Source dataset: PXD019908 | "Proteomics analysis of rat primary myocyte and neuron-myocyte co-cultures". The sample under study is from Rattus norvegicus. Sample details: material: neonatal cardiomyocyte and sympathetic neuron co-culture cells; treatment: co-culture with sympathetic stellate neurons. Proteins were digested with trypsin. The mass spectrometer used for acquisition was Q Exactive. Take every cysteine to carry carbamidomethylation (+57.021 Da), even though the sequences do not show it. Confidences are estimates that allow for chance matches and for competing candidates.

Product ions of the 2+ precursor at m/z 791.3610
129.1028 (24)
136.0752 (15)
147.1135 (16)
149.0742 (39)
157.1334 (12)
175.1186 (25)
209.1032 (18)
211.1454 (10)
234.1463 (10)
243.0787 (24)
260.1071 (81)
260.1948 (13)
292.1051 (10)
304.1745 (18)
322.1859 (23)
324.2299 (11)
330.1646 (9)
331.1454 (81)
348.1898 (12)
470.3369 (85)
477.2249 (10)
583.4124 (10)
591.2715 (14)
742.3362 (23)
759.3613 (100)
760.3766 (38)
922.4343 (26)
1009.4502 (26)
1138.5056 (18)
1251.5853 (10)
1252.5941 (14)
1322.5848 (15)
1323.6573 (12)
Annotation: 129.1028 y1-H2O+ | 136.0752 Imm-Y | 147.1135 y1+ | 234.1463 y2+ | 243.0787 b2-NH3+ | 260.1071 b2+ | 330.1646 int LES | 331.1454 b3+ | 348.1898 y3+ | 477.2249 y4+ | 591.2715 y5+ | 742.3362 y7-NH3+ | 759.3613 y7+ | 922.4343 y8+ | 1009.4502 y9+ | 1138.5056 y10+ | 1251.5853 y11+ | 1252.5941 y11+ iso1
Candidate peptides:
* MQALESYPANENSK, near certain
Mods: none
Formula: C66H104N18O25S
Monoisotopic mass: 1580.7141 Da
Share of listed intensity explained: 60%
Cleavages seen: 11 of 13
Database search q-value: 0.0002
Protein match: mRNA cap guanine-N(7) methyltransferase (Rnmt, Q5U2U7)
Observed mass: 1580.707 Da